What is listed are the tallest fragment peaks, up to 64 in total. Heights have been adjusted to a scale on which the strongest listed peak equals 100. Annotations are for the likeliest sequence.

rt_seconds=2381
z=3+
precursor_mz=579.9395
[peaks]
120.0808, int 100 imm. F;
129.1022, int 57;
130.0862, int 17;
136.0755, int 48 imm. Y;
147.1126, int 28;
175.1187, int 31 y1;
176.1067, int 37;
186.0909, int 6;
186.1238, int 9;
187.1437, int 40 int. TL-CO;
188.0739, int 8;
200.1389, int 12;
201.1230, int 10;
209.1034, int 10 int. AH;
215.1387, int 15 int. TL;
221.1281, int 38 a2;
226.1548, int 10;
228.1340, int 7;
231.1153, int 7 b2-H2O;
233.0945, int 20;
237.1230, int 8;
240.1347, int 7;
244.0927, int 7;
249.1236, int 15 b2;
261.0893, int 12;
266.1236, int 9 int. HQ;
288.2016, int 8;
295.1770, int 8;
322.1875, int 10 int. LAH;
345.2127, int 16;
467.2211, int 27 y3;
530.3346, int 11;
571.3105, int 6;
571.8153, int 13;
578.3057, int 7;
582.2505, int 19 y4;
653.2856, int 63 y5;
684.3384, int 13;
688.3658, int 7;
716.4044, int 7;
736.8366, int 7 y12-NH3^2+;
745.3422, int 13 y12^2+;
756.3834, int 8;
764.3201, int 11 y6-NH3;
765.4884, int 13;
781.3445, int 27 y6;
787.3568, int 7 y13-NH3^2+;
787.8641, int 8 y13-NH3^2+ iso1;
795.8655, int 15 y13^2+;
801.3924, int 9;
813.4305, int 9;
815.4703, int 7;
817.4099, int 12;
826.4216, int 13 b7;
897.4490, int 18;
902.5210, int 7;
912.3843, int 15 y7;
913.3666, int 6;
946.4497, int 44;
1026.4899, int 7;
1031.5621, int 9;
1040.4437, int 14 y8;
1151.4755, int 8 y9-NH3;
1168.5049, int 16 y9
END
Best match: FTLAHQQMQADYER
Certainty: 99%
Modifications: none | Formula: C75H112N22O24S | Theoretical neutral mass: 1736.7941 Da | Precursor error: +1.5 ppm | Matched intensity: 54% | Order not shown by the fragments: L3-H5, Y12-E13

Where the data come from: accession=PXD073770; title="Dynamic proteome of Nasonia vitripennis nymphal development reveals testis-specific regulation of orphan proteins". The sample comes from Nasonia vitripennis. The proteins had been digested by trypsin. Run on Q Exactive HF.